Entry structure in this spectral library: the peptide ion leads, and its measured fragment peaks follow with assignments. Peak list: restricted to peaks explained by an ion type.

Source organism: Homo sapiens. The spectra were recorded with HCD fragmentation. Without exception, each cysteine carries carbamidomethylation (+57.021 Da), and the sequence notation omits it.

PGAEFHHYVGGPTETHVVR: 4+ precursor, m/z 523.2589
110.071, 100 Imm-H | 639.278, 68 b6+
175.119, 66 y1+ | 136.075, 65 Imm-Y
611.362, 56 y5+ | 120.081, 54 Imm-F
373.254, 52 y3+ | 1052.548, 41 y10+
664.995, 41 y18+++ | 510.313, 41 y4+
740.401, 41 y6+ | 576.308, 40 y11++
526.778, 22 y10++ | 776.347, 20 b7+
255.659, 19 y4++ | 841.458, 18 y7+
274.187, 18 y2+ | 388.675, 17 b7++
498.267, 15 y9++ | 155.081, 15 b2+
306.184, 14 y5++ | 1151.623, 14 y11+
606.281, 12 b17+++
Chance of being right: 99%

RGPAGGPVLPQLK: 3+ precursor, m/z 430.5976
496.266, 100 b6+ | 485.312, 68 y4+
692.389, 39 b8+ | 598.396, 26 y5+
226.120, 20 internal PQ | 664.393, 19 a8+
468.272, 14 a6+ | 439.243, 13 b5+
339.205, 13 internal LPQ | 169.135, 12 internal PV-CO
697.464, 12 y6+ | 397.764, 10 y7++
297.164, 9 b7++ | 260.199, 9 y2+
129.103, 6 y1-H2O+ | 147.114, 6 y1+
197.130, 6 internal PV | 243.160, 5 y4++
382.222, 5 b4+ | 248.637, 4 b6++
371.232, 4 y3-NH3+ | 155.083, 4 internal GP
794.516, 3 y7+ | 388.258, 3 y3+
127.088, 3 internal GP-CO | 370.250, 3 y3-H2O+
130.087, 3 y1-NH3+ | 411.249, 3 a5+
220.126, 3 b5++ | 805.470, 2 b9+
777.482, 2 a9+ | 467.298, 2 y4-H2O+
Chance of being right: 99%

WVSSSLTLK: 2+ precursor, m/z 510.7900
735.428, 100 y7+ | 258.161, 69 a2+
502.280, 38 p-NH3++ | 286.157, 24 b2+
159.092, 19 Imm-W | 834.497, 17 y8+
648.396, 9 y6+ | 361.247, 4 y3+
147.114, 3 y1+ | 260.198, 3 y2+
717.420, 2 y7-H2O+ | 561.366, 2 y5+
501.788, 2 p-H2O++ | 129.103, 2 y1-H2O+
373.189, 2 b3+ | 474.332, 2 y4+
816.489, 1 y8-H2O+
Chance of being right: 99%